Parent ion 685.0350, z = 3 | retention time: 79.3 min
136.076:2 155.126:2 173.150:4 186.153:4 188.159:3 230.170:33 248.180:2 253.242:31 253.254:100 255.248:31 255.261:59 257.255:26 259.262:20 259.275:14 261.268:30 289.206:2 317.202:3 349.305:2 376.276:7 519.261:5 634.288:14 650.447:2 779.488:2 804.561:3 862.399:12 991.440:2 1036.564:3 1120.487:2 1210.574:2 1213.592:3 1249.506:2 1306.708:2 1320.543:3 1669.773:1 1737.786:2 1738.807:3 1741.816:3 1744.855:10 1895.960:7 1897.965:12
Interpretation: (tmt)-SSDDLDEEEAK(tmt)K(tmt), 90%
PTMs: a TMT 6/10/11-plex tag on the N-terminus, a TMT 6/10/11-plex tag on K11 and a TMT 6/10/11-plex tag on K12
Chemical formula: C78[13C]12H148N17[15N]3O33
Calculated mass: 2052.0831 Da
Precursor error: +0.0 ppm
Explained intensity: 18%
Backbone bonds with an ion: 9 of 11
Order not fixed by the main ion series: S2-D3, A10-K11
Ion assignments:
230.170: whole tag
289.206: a1
317.202: b1
376.276: y1
519.261: b3
634.288: b4
804.561: y3
862.399: b6
991.440: b7
1120.487: b8
1306.708: y7

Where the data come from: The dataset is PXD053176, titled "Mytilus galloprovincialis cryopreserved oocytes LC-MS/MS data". organism=Mytilus galloprovincialis. Sample details: material: oocytes; multiplexed conditions: seawater control, DMSO 1.5 M, ethylene glycol 1.5 M, each cryoprotectant with flash freezing or monitored slow freezing; fraction: 1. Digestion: trypsin. The instrument in this experiment was LTQ Orbitrap Elite.